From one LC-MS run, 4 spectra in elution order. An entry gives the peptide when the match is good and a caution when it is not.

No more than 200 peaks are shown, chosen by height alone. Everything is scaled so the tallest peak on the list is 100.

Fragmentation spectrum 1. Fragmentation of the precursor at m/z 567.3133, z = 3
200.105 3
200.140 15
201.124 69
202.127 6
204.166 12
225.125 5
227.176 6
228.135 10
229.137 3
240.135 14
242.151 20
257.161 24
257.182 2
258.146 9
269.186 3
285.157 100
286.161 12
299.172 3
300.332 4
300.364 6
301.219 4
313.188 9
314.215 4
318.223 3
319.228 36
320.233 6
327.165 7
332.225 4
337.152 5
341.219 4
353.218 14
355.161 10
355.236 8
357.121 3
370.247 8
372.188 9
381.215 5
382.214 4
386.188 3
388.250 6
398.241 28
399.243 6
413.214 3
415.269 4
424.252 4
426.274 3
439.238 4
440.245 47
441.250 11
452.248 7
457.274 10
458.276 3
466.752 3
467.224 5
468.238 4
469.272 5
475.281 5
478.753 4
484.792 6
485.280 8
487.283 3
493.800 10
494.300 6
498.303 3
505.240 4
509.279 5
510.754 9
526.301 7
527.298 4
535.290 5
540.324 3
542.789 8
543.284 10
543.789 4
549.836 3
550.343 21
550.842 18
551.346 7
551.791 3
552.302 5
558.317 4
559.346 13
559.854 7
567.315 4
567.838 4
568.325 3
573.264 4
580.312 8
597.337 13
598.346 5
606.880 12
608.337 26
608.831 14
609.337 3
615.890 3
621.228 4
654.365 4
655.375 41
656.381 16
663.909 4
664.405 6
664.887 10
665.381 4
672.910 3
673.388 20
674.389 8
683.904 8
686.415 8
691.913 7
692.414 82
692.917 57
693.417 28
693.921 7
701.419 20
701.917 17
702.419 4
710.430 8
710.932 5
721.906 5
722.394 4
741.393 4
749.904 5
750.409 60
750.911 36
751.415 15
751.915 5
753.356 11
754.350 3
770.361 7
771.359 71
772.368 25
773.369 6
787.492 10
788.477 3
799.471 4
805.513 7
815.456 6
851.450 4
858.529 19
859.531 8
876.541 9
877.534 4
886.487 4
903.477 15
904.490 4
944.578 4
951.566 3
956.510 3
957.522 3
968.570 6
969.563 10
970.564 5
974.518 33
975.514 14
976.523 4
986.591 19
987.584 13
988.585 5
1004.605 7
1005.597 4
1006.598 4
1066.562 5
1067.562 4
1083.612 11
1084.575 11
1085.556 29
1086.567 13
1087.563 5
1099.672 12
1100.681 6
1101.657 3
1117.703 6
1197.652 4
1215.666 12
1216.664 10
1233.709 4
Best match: SLGNILQAK(+4.03)PTSS(+79.97)PAK(+4.03), strong; or SLGNILQAK(+4.03)PTS(+79.97)SPAK(+4.03), very weak
Protein match: Treacle protein (TCOF1, Q13428); Residues: 571-586
Explained peaks for the leading candidate: 319.228 (y3) | 573.264 (y5) | 771.359 (y7) | 386.188 (y7++) | 903.477 (y8) | 452.248 (y8++) | 974.518 (y9) | 551.791 (y10++) | 1215.666 (y11) | 608.337 (y11++) | 664.887 (y12++) | 721.906 (y13++) | 750.409 (y14++) | 201.124 (b2) | 258.146 (b3) | 372.188 (b4) | 485.280 (b5) | 204.166 (y2-H2O) | 301.219 (y3-H2O) | 388.250 (y4-H3PO4) | 475.281 (y5-H3PO4) | 673.388 (y7-H3PO4) | 753.356 (y7-H2O) | 805.513 (y8-H3PO4) | 876.541 (y9-H3PO4) | 956.510 (y9-H2O) | 478.753 (y9-H2O++) | 1004.605 (y10-H3PO4) | 1084.575 (y10-H2O) | 1085.556 (y10-NH3) | 542.789 (y10-H2O++) | 543.284 (y10-NH3++) | 1117.703 (y11-H3PO4) | 1197.652 (y11-H2O) | 559.346 (y11-H3PO4++) | 615.890 (y12-H3PO4++) | 672.910 (y13-H3PO4++) | 701.419 (y14-H3PO4++) | 741.393 (y14-H2O++) | 240.135 (b3-H2O) | 355.161 (b4-NH3) | 468.238 (b5-NH3) | 567.315 (prec+++) | 200.105 (int QA) | 200.140 (int NI-CO) | 227.176 (int IL) | 228.135 (int NI) | 242.151 (int LQ) | 285.157 (int LGN) | 313.188 (int LQA) | 332.225 (int QAK(+4.03)) | 341.219 (int NIL) | 355.236 (int ILQ) | 398.241 (int LGNI) | 426.274 (int ILQA) | 621.228 (int PTSS(+79.97)PA) | 202.127 (b2 iso1) | 229.137 (int NI iso1) | 286.161 (int LGN iso1) | 320.233 (y3 iso1) | 399.243 (int LGNI iso1) | 543.789 (y10-NH3++ iso1) | 674.389 (y7-H3PO4 iso1) | 701.917 (y14-H3PO4++ iso1) | 702.419 (y14-H3PO4++ iso2) | 750.911 (y14++ iso1) | 751.415 (y14++ iso2) | 751.915 (y14++ iso3) | 772.368 (y7 iso1) | 773.369 (y7 iso2) | 957.522 (y9-H2O iso1) | 975.514 (y9 iso1) | 976.523 (y9 iso2) | 1086.567 (y10-NH3 iso1) | 1087.563 (y10-NH3 iso2) | 1216.664 (y11 iso1)

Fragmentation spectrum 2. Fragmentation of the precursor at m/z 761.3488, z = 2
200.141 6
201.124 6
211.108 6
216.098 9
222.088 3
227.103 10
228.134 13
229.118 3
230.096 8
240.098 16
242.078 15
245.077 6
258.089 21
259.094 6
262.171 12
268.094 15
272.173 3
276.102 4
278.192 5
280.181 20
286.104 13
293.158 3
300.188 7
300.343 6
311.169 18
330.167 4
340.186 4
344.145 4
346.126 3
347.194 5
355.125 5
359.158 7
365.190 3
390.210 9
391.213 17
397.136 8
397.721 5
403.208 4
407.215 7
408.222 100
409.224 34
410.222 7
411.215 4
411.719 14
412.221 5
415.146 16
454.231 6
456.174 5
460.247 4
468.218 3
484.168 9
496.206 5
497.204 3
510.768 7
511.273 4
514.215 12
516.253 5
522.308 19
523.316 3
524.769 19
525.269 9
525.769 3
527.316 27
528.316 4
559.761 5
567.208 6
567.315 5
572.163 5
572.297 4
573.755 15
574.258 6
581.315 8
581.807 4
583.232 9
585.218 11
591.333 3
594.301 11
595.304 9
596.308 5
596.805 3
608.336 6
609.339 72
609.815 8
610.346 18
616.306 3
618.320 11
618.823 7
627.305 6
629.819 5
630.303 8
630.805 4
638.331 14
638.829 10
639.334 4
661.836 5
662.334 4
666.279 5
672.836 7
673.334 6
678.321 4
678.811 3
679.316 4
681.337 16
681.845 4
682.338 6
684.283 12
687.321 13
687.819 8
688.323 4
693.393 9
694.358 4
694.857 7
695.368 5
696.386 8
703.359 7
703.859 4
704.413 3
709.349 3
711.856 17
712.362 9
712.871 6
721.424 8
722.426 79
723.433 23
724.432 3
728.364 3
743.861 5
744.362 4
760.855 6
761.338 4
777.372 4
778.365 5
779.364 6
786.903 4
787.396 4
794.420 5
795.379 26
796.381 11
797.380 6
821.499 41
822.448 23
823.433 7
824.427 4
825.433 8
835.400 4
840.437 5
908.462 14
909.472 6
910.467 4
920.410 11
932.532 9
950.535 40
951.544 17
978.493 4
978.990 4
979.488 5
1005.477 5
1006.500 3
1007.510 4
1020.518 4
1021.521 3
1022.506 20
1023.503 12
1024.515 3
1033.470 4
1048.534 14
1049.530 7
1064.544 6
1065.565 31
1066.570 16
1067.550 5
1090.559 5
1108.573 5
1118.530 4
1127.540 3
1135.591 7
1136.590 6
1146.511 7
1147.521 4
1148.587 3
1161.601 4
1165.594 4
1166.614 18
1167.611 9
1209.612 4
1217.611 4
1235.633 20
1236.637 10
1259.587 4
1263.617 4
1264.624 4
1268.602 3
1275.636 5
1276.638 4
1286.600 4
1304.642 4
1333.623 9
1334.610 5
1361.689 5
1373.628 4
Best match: TSS(+79.97)TDEVLSLEEK(+4.03), strong
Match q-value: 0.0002; Protein match: Isoform E47 of Transcription factor E2-alpha (TCF3, P15923-2); Residues: 528-540
Explained peaks: 280.181 (y2) | 522.308 (y4) | 609.339 (y5) | 722.426 (y6) | 821.499 (y7) | 950.535 (y8) | 1065.565 (y9) | 1166.614 (y10) | 1333.623 (y11) | 572.163 (b5) | 262.171 (y2-H2O) | 391.213 (y3-H2O) | 591.333 (y5-H2O) | 704.413 (y6-H2O) | 932.532 (y8-H2O) | 1048.534 (y9-NH3) | 524.769 (y9-NH3++) | 1148.587 (y10-H2O) | 1235.633 (y11-H3PO4) | 618.320 (y11-H3PO4++) | 661.836 (y12-H3PO4++) | 359.158 (b4-H3PO4) | 330.167 (int SLE) | 344.145 (int DEV) | 346.126 (int TDE) | 523.316 (y4 iso1) | 525.269 (y9-NH3++ iso1) | 525.769 (y9-NH3++ iso2) | 610.346 (y5 iso1) | 618.823 (y11-H3PO4++ iso1) | 662.334 (y12-H3PO4++ iso1) | 723.433 (y6 iso1) | 724.432 (y6 iso2) | 951.544 (y8 iso1) | 1049.530 (y9-NH3 iso1) | 1066.570 (y9 iso1) | 1167.611 (y10 iso1) | 1236.637 (y11-H3PO4 iso1)

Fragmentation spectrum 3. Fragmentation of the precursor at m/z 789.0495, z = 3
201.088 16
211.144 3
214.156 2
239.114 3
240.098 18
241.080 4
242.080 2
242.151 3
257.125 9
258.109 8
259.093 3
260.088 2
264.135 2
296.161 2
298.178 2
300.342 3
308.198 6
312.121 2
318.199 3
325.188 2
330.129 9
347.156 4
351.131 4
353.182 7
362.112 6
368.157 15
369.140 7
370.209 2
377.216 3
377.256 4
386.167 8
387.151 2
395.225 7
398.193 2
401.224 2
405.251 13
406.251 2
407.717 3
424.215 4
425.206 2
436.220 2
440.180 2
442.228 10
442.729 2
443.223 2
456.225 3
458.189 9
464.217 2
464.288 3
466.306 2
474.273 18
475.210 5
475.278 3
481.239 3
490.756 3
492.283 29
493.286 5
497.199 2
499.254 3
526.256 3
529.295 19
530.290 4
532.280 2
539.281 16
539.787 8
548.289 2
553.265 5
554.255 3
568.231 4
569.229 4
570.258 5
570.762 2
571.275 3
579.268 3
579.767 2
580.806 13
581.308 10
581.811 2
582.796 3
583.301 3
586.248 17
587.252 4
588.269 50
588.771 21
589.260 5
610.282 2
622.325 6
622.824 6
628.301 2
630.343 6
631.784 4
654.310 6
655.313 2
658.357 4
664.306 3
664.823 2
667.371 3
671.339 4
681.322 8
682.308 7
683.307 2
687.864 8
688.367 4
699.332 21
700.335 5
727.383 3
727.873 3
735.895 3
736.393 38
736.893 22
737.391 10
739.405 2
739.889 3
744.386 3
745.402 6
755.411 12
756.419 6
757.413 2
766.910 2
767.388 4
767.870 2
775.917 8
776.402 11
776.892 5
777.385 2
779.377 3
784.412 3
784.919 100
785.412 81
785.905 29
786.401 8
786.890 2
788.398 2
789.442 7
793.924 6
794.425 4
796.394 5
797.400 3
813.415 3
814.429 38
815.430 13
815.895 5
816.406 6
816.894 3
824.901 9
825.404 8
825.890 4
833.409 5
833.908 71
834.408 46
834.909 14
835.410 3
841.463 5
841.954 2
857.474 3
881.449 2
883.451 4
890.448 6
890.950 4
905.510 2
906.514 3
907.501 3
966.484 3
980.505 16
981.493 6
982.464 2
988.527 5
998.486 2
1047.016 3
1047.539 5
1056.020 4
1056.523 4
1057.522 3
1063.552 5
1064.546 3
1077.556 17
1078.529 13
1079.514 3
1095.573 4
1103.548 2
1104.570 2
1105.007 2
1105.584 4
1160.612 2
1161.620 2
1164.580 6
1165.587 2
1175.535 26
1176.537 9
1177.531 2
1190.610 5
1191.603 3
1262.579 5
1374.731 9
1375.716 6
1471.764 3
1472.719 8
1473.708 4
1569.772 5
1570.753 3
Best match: AEEQQLPPPLSPPS(+79.97)PSTPNHR(+6.02), very strong
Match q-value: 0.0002; Protein match: Myosin phosphatase Rho-interacting protein (MPRIP, Q6WCQ1); Residues: 279-299
Explained peaks: 318.199 (y2) | 529.295 (y4) | 630.343 (y5) | 814.429 (y7) | 407.717 (y7++) | 1175.535 (y10) | 588.269 (y10++) | 631.784 (y11++) | 833.908 (y15++) | 890.448 (y16++) | 201.088 (b2) | 330.129 (b3) | 458.189 (b4) | 586.248 (b5) | 699.332 (b6) | 1190.610 (b11) | 883.451 (y8-H3PO4) | 442.228 (y8-H3PO4++) | 980.505 (y9-H3PO4) | 490.756 (y9-H3PO4++) | 1077.556 (y10-H3PO4) | 539.281 (y10-H3PO4++) | 579.268 (y10-H2O++) | 1164.580 (y11-H3PO4) | 582.796 (y11-H3PO4++) | 1374.731 (y13-H3PO4) | 687.864 (y13-H3PO4++) | 736.393 (y14-H3PO4++) | 784.919 (y15-H3PO4++) | 824.901 (y15-H2O++) | 841.463 (y16-H3PO4++) | 881.449 (y16-H2O++) | 312.121 (b3-H2O) | 440.180 (b4-H2O) | 681.322 (b6-H2O) | 682.308 (b6-NH3) | 671.339 (a6) | 211.144 (int LP) | 214.156 (int QL-CO) | 240.098 (int EQ-H2O) | 242.151 (int QL) | 257.125 (int QQ) | 258.109 (int EQ) | 259.093 (int EE) | 298.178 (int PLS) | 308.198 (int LPP) | 362.112 (int PPS(+79.97)) | 368.157 (int EQQ-H2O) | 369.140 (int EEQ-H2O) | 370.209 (int QQL) | 386.167 (int EQQ) | 387.151 (int EEQ) | 405.251 (int LPPP) | 492.283 (int PPPLS) | 499.254 (int EQQL) | 406.251 (int LPPP iso1) | 442.729 (y8-H3PO4++ iso1) | 493.286 (int PPPLS iso1) | 539.787 (y10-H3PO4++ iso1) | 579.767 (y10-H2O++ iso1) | 583.301 (y11-H3PO4++ iso1) | 587.252 (b5 iso1) | 588.771 (y10++ iso1) | 683.307 (b6-NH3 iso1) | 688.367 (y13-H3PO4++ iso1) | 700.335 (b6 iso1) | 736.893 (y14-H3PO4++ iso1) | 737.391 (y14-H3PO4++ iso2) | 815.430 (y7 iso1) | 825.404 (y15-H2O++ iso1) | 834.408 (y15++ iso1) | 834.909 (y15++ iso2) | 835.410 (y15++ iso3) | 890.950 (y16++ iso1) | 1165.587 (y11-H3PO4 iso1) | 1176.537 (y10 iso1) | 1177.531 (y10 iso2) | 1191.603 (b11 iso1)

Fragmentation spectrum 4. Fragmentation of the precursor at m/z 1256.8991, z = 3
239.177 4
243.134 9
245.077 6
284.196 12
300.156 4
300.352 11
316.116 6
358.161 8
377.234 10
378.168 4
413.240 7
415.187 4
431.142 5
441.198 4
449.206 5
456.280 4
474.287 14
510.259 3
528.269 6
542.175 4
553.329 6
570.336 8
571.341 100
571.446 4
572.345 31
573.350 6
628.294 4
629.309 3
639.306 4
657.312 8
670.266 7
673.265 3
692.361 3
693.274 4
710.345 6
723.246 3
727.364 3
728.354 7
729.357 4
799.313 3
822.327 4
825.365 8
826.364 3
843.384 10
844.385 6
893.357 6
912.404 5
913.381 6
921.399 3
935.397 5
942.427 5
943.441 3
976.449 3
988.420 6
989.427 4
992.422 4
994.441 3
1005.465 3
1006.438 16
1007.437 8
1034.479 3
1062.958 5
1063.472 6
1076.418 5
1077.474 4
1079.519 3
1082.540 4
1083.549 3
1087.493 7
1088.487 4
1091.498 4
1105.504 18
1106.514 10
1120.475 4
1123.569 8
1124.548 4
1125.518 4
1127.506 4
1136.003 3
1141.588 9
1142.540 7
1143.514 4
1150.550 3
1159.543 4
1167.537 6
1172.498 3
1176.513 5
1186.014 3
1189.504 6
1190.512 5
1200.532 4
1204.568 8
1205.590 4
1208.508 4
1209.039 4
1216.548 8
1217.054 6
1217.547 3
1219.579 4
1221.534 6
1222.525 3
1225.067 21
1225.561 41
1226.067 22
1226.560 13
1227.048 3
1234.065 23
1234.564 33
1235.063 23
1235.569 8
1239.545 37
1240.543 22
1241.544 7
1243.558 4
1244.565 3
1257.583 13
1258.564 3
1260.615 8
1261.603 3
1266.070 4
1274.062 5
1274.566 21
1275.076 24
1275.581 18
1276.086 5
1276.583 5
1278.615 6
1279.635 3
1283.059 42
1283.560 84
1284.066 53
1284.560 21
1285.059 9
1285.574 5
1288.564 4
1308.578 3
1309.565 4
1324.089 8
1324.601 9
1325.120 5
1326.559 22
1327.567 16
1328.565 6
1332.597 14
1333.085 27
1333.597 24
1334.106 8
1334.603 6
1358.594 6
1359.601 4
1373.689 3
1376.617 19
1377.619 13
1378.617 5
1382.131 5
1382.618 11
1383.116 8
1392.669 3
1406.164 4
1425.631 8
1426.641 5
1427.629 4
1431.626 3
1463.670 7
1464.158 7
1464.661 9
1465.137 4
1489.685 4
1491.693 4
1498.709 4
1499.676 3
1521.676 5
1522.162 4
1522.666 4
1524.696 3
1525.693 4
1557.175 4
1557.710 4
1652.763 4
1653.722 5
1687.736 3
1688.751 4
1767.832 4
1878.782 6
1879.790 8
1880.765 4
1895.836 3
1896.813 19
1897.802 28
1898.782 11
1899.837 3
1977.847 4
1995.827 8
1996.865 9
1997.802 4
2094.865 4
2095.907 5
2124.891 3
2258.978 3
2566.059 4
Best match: GLLEDEADYVVPVEDNDENYIHPTESSS(+79.97)PPPEK(+4.03), weak; or GLLEDEADYVVPVEDNDENYIHPTES(+79.97)SSPPPEK(+4.03), weak; or GLLEDEADYVVPVEDNDENYIHPTESS(+79.97)SPPPEK(+4.03), very weak
Protein match: B-cell linker protein (BLNK, Q8WV28); Residues: 170-202
Explained peaks for the leading candidate: 377.234 (y3) | 474.287 (y4) | 571.341 (y5) | 825.365 (y7) | 912.404 (y8) | 1239.545 (y11) | 1376.617 (y12) | 1489.685 (y13) | 1652.763 (y14) | 1895.836 (y16) | 2124.891 (y18) | 1062.958 (y18++) | 1120.475 (y19++) | 1283.059 (y22++) | 1332.597 (y23++) | 1382.131 (y24++) | 1463.670 (y25++) | 284.196 (b3) | 413.240 (b4) | 528.269 (b5) | 657.312 (b6) | 728.354 (b7) | 843.384 (b8) | 1006.438 (b9) | 1105.504 (b10) | 1204.568 (b11) | 456.280 (y4-H2O) | 553.329 (y5-H2O) | 1141.588 (y11-H3PO4) | 1221.534 (y11-H2O) | 1278.615 (y12-H3PO4) | 1358.594 (y12-H2O) | 1878.782 (y16-NH3) | 1136.003 (y20-H3PO4++) | 1234.065 (y22-H3PO4++) | 1274.062 (y22-H2O++) | 1274.566 (y22-NH3++) | 1324.089 (y23-NH3++) | 510.259 (b5-H2O) | 639.306 (b6-H2O) | 710.345 (b7-H2O) | 988.420 (b9-H2O) | 1087.493 (b10-H2O) | 1687.736 (b30-H2O++) | 243.134 (int LE) | 245.077 (int ED) | 316.116 (int DEA) | 358.161 (int LED) | 378.168 (int DYV) | 431.142 (int DEAD) | 441.198 (int PVED) | 449.206 (int ADYV) | 670.266 (int PVEDND) | 572.345 (y5 iso1) | 573.350 (y5 iso2) | 729.357 (b7 iso1) | 826.364 (y7 iso1) | 844.385 (b8 iso1) | 989.427 (b9-H2O iso1) | 1007.437 (b9 iso1) | 1088.487 (b10-H2O iso1) | 1106.514 (b10 iso1) | 1234.564 (y22-H3PO4++ iso1) | 1235.063 (y22-H3PO4++ iso2) | 1235.569 (y22-H3PO4++ iso3) | 1240.543 (y11 iso1) | 1241.544 (y11 iso2) | 1275.076 (y22-NH3++ iso1) | 1275.581 (y22-NH3++ iso2) | 1276.086 (y22-NH3++ iso3) | 1283.560 (y22++ iso1) | 1284.066 (y22++ iso2) | 1284.560 (y22++ iso3) | 1324.601 (y23-NH3++ iso1) | 1359.601 (y12-H2O iso1) | 1377.619 (y12 iso1) | 1378.617 (y12 iso2) | 1879.790 (y16-NH3 iso1)

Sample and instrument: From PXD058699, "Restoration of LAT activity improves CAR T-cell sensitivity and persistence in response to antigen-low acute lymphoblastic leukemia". The origin of the sample is Homo sapiens. Recorded for this sample: strain: Jurkat (CD22BBz CAR clone) co-incubated with NALM6; material: cells; time: 15 min co-incubation; extract: phosphopeptides (TiO2 and Fe-NTA enrichment); fraction: high pH fraction 11. Enzyme: trypsin. The peptide ions were fragmented by HCD; the mass spectrometer was Q Exactive HF-X.